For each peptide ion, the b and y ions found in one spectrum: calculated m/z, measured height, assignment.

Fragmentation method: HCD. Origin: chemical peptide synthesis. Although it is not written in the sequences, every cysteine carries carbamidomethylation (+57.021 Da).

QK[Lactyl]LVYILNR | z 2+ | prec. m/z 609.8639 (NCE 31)
1. 175.119:0.193 [y(1)]
2. 289.162:0.131 [y(2)]
3. 329.182:0.263 [b(2)]
4. 402.246:0.319 [y(3)]
5. 442.266:0.121 [b(3)]
6. 515.330:0.308 [y(4)]
7. 541.334:0.022 [b(4)]
8. 545.835:0.019 [y(8)^2]
9. 678.393:1.000 [y(5)]
10. 704.398:0.003 [b(5)]
11. 777.462:0.618 [y(6)]
12. 817.482:0.003 [b(6)]
13. 890.546:0.801 [y(7)]
14. 930.566:0.003 [b(7)]
15. 1090.662:0.062 [y(8)]

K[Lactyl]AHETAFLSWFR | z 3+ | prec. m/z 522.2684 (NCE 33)
1. 175.119:0.424 [y(1)]
2. 322.187:0.176 [y(2)]
3. 409.219:0.086 [b(3)]
4. 508.267:0.232 [y(3)]
5. 538.262:0.099 [b(4)]
6. 595.299:1.000 [y(4)]
7. 639.310:0.081 [b(5)]
8. 708.383:0.344 [y(5)]
9. 710.347:0.414 [b(6)]
10. 855.451:0.126 [y(6)]
11. 857.415:0.413 [b(7)]

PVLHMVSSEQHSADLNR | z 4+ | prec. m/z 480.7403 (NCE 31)
1. 175.119:0.707 [y(1)]
2. 197.128:1.000 [b(2)]
3. 224.139:0.155 [b(4)^2]
4. 289.660:0.147 [b(5)^2]
5. 310.213:0.113 [b(3)]
6. 338.175:0.035 [y(6)^2]
7. 339.194:0.058 [b(6)^2]
8. 357.172:0.081 [y(9)^3]
9. 382.710:0.062 [b(7)^2]
10. 402.246:0.131 [y(3)]
11. 406.704:0.059 [y(7)^2]
12. 415.873:0.023 [b(11)^3]
13. 444.884:0.011 [b(12)^3]
14. 447.271:0.734 [b(4)]
15. 470.733:0.006 [y(8)^2]
16. 490.747:0.085 [b(9)^2]
17. 506.905:0.126 [b(14)^3]
18. 517.273:0.070 [y(4)]
19. 535.255:0.064 [y(9)^2]
20. 537.583:0.088 [y(14)^3]
21. 554.776:0.013 [b(10)^2]
22. 578.312:0.166 [b(5)]
23. 578.771:0.072 [y(10)^2]
24. 588.310:0.194 [y(5)]
25. 608.300:0.274 [y(16)^3]
26. 622.287:0.207 [y(11)^2]
27. 671.821:0.040 [y(12)^2]
28. 675.342:0.470 [y(6)]
29. 737.341:0.091 [y(13)^2]
30. 812.401:0.143 [y(7)]
31. 862.413:0.056 [y(15)^2]
32. 940.460:0.013 [y(8)]
33. 980.487:0.030 [b(9)]

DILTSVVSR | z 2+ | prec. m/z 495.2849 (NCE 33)
1. 175.119:0.185 [y(1)]
2. 229.118:0.500 [b(2)]
3. 262.151:0.045 [y(2)]
4. 342.202:0.063 [b(3)]
5. 361.219:0.115 [y(3)]
6. 443.250:0.024 [b(4)]
7. 460.288:0.115 [y(4)]
8. 547.320:0.531 [y(5)]
9. 648.367:1.000 [y(6)]
10. 761.452:0.865 [y(7)]

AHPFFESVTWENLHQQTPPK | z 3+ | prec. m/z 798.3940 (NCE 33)
1. 147.113:0.084 [y(1)]
2. 209.103:1.000 [b(2)]
3. 244.166:0.205 [y(2)]
4. 341.218:0.624 [y(3)]
5. 418.225:0.031 [y(7)^2]
6. 442.266:0.104 [y(4)]
7. 698.383:0.093 [y(6)]
8. 789.407:0.055 [y(13)^2]
9. 832.923:0.047 [y(14)^2]
10. 835.442:0.123 [y(7)]
11. 897.444:0.050 [y(15)^2]
12. 948.526:0.046 [y(8)]
13. 970.979:0.059 [y(16)^2]
14. 1016.484:0.034 [b(9)]
15. 1044.513:0.034 [y(17)^2]
16. 1062.569:0.114 [y(9)]
17. 1093.039:0.123 [y(18)^2]
18. 1191.612:0.106 [y(10)]
19. 1377.691:0.157 [y(11)]
20. 1478.739:0.197 [y(12)]
21. 1664.839:0.053 [y(14)]

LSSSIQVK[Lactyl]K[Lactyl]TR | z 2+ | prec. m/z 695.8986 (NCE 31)
1. 175.119:0.320 [y(1)]
2. 201.123:0.238 [b(2)]
3. 276.167:0.205 [y(2)]
4. 288.155:0.062 [b(3)]
5. 375.187:0.091 [b(4)]
6. 388.237:0.026 [y(5)^2]
7. 452.267:0.118 [y(6)^2]
8. 476.283:0.225 [y(3)]
9. 488.271:0.068 [b(5)]
10. 508.809:0.026 [y(7)^2]
11. 595.841:0.012 [y(9)^2]
12. 616.330:0.035 [b(6)]
13. 639.357:0.012 [y(10)^2]
14. 676.399:0.610 [y(4)]
15. 715.398:0.056 [b(7)]
16. 775.467:0.608 [y(5)]
17. 903.526:1.000 [y(6)]
18. 915.515:0.018 [b(8)]
19. 1016.610:0.202 [y(7)]
20. 1103.642:0.180 [y(8)]
21. 1190.674:0.197 [y(9)]
22. 1277.706:0.118 [y(10)]